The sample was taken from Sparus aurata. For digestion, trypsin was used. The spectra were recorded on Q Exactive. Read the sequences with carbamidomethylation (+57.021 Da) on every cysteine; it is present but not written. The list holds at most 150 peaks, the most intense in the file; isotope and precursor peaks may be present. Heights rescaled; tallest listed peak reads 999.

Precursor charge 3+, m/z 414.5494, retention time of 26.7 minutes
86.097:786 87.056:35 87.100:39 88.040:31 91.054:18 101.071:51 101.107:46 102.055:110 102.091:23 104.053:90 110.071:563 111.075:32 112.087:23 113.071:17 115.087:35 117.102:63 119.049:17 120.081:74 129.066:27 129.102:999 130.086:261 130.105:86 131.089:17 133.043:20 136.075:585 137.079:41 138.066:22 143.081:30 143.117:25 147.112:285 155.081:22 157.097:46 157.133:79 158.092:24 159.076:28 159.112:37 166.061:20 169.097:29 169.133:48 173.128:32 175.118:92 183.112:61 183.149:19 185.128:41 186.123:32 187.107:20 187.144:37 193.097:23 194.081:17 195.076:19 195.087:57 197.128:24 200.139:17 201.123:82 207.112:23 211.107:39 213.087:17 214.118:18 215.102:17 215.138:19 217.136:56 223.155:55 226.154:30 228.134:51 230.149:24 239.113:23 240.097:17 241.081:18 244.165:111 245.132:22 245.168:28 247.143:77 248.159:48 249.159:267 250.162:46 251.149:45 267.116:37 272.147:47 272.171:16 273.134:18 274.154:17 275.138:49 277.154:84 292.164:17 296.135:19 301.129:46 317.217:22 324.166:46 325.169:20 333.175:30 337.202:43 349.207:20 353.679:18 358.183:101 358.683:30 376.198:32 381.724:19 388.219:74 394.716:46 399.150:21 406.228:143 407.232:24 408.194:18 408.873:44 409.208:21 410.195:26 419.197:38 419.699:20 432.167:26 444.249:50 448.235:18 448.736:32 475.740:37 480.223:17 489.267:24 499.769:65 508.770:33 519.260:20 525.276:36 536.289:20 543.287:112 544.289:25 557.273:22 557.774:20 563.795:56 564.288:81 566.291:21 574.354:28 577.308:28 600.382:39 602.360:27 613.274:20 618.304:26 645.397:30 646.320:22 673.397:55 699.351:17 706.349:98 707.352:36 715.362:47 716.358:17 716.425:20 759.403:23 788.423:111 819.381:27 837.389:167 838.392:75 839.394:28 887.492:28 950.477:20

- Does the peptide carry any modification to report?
  No reportable modification.

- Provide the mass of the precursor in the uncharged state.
  Using (m/z − 1.00728) × 3, the mass is 1240.626 Da.

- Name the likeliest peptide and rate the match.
  1. KYIMYHGTTK (almost certain, 99%)

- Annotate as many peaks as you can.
  y1 147.112 | y2 248.159 | y3 349.207 | y4 406.228 | y5 543.287 | y5²⁺ 272.147 | y6 706.349 | y6²⁺ 353.679 | y7 837.389 | y7²⁺ 419.197 | y8 950.477 | y8²⁺ 475.740 | y9²⁺ 557.273 | b2 292.164 | b4 536.289 | b5 699.351 | y1-H2O 129.102 | y1-NH3 130.086 | y2-H2O 230.149 | y5-H2O 525.276 | b2-H2O 274.154 | b2-NH3 275.138 | b3-NH3 388.219 | b4-NH3 519.260 | b6-NH3 819.381 | b6-NH3²⁺ 410.195 | a1 101.107 | precursor-NH3³⁺ 408.873 | internal GT 159.076 | internal HG 195.087 | internal IM-CO 217.136 | internal IM 245.132 | internal YI-CO 249.159 | internal YH-CO 273.134 | internal YI 277.154 | internal HGT 296.135 | internal YH 301.129 | internal YIM 408.194 | internal MYH 432.167 | immonium L/I 86.097 | immonium M 104.053 | immonium H 110.071 | immonium Y 136.075 | immonium L/I iso1 87.100 | immonium H iso1 111.075 | y1-H2O iso1 130.105 | y1-NH3 iso1 131.089 | immonium Y iso1 137.079 | internal YI-CO iso1 250.162 | y4 iso1 407.232 | precursor-NH3³⁺ iso1 409.208 | y7²⁺ iso1 419.699 | y5 iso1 544.289 | y9²⁺ iso1 557.774 | y6 iso1 707.352 | y7 iso1 838.392 | y7 iso2 839.394